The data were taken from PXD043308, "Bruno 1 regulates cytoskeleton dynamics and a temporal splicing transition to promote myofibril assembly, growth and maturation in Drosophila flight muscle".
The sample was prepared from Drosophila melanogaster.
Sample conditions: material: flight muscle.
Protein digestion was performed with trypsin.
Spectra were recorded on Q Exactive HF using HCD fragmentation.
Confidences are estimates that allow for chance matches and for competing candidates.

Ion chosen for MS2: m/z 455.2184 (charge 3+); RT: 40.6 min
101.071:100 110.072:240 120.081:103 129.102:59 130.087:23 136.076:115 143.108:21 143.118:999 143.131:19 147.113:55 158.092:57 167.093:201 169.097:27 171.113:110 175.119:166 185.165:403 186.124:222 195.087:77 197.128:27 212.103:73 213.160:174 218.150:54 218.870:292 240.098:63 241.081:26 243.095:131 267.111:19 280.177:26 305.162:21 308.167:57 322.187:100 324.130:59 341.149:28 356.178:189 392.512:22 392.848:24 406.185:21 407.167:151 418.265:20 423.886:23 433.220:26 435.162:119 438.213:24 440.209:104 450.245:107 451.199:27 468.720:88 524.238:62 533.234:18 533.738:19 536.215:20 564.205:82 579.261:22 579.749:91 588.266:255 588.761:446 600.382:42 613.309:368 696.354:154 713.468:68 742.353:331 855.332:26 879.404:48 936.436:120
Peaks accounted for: 175.119 is y1, 322.187 is y2, 450.245 is y3, 613.309 is y4, 742.353 is y5, 879.404 is y6, 440.209 is y6 2+, 936.436 is y7, 468.720 is y7 2+, 171.113 is b2, 158.092 is y1-NH3, 305.162 is y2-NH3, 433.220 is y3-NH3, 524.238 is y8-H2O 2+, 588.266 is y9-H2O 2+, 588.761 is y9-NH3 2+, 143.118 is a2, 167.093 is int. GH-CO, 195.087 is int. GH, 267.111 is int. HE, 324.130 is int. EGH, 101.071 is immonium Q, 110.072 is immonium H, 120.081 is immonium F, 136.076 is immonium Y
Interpretation: GLQEGHEYQFR - 99%
Calculated monoisotopic mass: 1362.6317 Da
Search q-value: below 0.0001
From protein: Bent, isoform F (bt, D1YSG0)
Species: Drosophila melanogaster
Precursor neutral mass: 1362.633 Da
Order not fixed by the main ion series: G1-L2, Q3-E4